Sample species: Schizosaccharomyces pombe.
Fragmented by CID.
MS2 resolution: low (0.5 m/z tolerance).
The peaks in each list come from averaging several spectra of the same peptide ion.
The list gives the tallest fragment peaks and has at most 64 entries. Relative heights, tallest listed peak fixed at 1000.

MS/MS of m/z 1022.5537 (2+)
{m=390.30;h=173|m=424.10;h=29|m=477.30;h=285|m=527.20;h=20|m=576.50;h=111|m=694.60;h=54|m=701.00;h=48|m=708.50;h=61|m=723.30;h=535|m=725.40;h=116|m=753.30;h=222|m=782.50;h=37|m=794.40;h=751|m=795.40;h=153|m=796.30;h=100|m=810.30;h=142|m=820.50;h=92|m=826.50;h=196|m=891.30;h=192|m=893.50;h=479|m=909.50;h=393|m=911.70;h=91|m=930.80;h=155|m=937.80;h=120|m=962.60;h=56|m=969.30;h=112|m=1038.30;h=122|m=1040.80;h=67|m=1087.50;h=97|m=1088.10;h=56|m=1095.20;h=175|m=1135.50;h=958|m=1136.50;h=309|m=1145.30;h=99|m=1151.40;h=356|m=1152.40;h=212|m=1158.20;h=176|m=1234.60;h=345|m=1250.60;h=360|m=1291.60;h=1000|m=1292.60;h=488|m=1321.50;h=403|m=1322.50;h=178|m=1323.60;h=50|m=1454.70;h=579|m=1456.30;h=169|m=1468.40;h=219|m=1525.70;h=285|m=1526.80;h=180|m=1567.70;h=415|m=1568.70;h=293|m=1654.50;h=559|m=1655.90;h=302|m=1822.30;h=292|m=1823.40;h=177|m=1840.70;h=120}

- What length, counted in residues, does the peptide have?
  Peptide length = 19 residues.

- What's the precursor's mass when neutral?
  Taking the proton mass 1.00728 off the m/z and then multiplying by 2 gives 2043.093 Da.

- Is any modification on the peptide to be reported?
  Nope.

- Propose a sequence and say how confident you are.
  YLLEAYGVEIVAFVSSVGK
ID confidence: very high, 99%

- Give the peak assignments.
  {"477.30": "y5+", "723.30": "y7+ +FV", "794.40": "y8+ +A", "893.50": "y9+ +V", "1135.50": "y11+ +EI", "1234.60": "y12+ +V", "1291.60": "y13+ +G", "1454.70": "y14+ +Y", "1525.70": "y15+ +A", "753.30": "b6+", "810.30": "b7+ +G", "909.50": "b8+ +V", "1038.30": "b9+ +E", "1151.40": "b10+ +I", "1250.60": "b11+ +V", "1321.50": "b12+ +A", "1567.70": "b14+ +FV", "1840.70": "b17+ +SSV", "891.30": "b8-H2O+", "725.40": "a6+", "782.50": "a7+", "390.30": "y4+ or b3+", "1654.50": "y16+ or b15+", "795.40": "y8+ M+1", "1136.50": "y11+ M+1", "1152.40": "b10+ M+1", "1292.60": "y13+ M+1", "1322.50": "b12+ M+1", "1526.80": "y15+ M+1", "1568.70": "b14+ M+1"}

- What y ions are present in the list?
  y5, y7, y8, y9, y11, y12, y13, y14 and y15.

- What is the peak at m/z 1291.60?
  m/z 1291.60 = y13+; the last 13 residues (GVEIVAFVSSVGK), charge 1+.

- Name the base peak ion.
  m/z 1291.60 corresponds to y13+, i.e. the last 13 residues (GVEIVAFVSSVGK), charge 1+.